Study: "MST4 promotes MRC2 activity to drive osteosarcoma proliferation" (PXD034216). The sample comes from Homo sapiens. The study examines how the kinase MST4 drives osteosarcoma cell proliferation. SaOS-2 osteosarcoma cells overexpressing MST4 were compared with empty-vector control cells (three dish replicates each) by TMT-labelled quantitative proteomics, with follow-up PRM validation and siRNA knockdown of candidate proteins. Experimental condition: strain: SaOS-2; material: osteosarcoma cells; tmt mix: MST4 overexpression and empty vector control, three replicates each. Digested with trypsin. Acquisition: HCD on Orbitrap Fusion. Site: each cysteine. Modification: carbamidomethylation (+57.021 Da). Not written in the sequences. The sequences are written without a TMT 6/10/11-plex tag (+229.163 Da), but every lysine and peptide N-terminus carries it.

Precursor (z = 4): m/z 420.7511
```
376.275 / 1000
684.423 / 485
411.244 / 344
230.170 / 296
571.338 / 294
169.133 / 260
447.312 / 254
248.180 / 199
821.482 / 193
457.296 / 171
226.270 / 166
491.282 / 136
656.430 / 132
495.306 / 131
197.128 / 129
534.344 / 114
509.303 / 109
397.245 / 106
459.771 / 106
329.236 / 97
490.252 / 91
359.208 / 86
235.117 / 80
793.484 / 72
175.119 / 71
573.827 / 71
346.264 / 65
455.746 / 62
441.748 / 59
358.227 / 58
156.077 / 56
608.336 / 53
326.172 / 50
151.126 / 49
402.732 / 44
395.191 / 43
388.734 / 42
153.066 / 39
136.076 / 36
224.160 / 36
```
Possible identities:
- VQNIHPVESAK (99%)
Mods: only the fixed ones
Intensity explained: 75%
Backbone bonds with an ion: 10 of 10
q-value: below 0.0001
Species: Homo sapiens
Measured neutral mass: 1678.975 Da
Stretches of unproven order: none
Ion assignments: 376.275: y1 | 447.312: y2 | 224.160: y2(2+) | 534.344: y3 | 329.236: b1 | 457.296: b2 | 571.338: b3 | 684.423: b4 | 821.482: b5 | 411.244: b5(2+) | 459.771: b6(2+) | 509.303: b7(2+) | 573.827: b8(2+) | 402.732: b5-17(2+) | 608.336: b9-18(2+) | 656.430: a4 | 793.484: a5 | 169.133: int. PV-28 | 197.128: int. PV | 235.117: int. HP | 326.172: int. PVE | 230.170: cleaved tag